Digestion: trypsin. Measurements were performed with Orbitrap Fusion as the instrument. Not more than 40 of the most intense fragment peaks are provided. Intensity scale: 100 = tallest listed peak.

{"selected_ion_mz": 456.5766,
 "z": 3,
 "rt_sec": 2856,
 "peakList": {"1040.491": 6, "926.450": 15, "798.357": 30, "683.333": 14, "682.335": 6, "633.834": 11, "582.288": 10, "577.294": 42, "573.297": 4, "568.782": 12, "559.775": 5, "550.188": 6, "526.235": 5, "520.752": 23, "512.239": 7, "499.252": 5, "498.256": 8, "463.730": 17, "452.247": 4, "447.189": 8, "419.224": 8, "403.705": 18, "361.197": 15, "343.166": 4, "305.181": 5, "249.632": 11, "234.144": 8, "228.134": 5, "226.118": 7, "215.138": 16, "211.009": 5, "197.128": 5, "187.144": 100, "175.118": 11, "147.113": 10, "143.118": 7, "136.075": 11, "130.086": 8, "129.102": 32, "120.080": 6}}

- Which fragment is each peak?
  147.113 y1 +K; 234.144 y2 +S; 305.181 y3 +A; 419.224 y4 +N; 582.288 y5 +Y; 683.333 y6 +T; 798.357 y7 +D; 926.450 y8 +K; 463.730 y8²⁺; 1040.491 y9 +N; 520.752 y9²⁺; 577.294 y10²⁺ +L; 633.834 y11²⁺ +L; 215.138 b2 +TL; 129.102 y1-H2O; 130.086 y1-NH3; 512.239 y9-NH3²⁺; 568.782 y10-NH3²⁺; 197.128 b2-H2O; 187.144 a2; 228.134 LN internal; 136.075 imm Y

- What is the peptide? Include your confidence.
  TLLNKDTYNASK [almost certain]

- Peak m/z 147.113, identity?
  The signal at m/z 147.113 is annotated y1: the last residue (K), charge 1+.

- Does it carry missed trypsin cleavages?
  1, namely after K5.